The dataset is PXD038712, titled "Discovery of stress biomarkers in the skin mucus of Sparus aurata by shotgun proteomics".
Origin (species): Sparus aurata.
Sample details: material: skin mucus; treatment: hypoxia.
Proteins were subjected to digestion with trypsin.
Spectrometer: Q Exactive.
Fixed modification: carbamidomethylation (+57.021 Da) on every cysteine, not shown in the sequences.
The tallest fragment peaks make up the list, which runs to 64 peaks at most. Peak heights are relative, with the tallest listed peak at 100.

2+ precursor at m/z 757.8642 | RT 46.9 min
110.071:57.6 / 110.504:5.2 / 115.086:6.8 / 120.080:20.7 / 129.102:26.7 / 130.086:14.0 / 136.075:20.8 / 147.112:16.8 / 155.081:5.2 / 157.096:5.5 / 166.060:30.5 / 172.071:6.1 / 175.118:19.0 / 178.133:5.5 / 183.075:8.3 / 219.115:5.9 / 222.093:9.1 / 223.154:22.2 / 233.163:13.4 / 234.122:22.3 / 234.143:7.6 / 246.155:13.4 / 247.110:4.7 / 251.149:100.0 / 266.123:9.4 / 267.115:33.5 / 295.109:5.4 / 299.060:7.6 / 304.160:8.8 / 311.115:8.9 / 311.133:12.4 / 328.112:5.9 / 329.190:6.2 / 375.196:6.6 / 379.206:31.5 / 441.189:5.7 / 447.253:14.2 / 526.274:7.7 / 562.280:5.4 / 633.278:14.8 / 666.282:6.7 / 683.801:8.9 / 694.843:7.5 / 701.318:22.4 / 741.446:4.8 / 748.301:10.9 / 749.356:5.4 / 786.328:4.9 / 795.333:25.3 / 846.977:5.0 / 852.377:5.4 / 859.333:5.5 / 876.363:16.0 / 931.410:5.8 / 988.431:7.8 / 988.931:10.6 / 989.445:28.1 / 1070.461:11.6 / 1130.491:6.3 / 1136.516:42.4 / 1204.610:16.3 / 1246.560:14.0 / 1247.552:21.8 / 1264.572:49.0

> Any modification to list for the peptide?
No.

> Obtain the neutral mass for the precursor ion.
1513.714 Da, from (m/z − 1.00728) × 2.

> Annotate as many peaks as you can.
175.118  y1+
246.155  y2+
375.196  y3+
633.278  y5+
748.301  y6+
876.363  y7+
989.445  y8+
1136.516  y9+
1264.572  y10+
701.318  y11++
251.149  b2+
379.206  b3+
526.274  b4+
859.333  y7-NH3+
1246.560  y10-H2O+
1247.552  y10-NH3+
223.154  a2+
266.123  int HQ
110.071  immonium H
120.080  immonium F

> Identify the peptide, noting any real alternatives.
LHQFLQDEEEAR
Certainty: 99%

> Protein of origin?
Tripartite motif containing 35-13 (A0A671XWG1), residues 179 to 190.

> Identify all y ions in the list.
y1, y2, y3, y5, y6, y7, y8, y9, y10 and y11.

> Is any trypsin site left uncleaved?
It has none.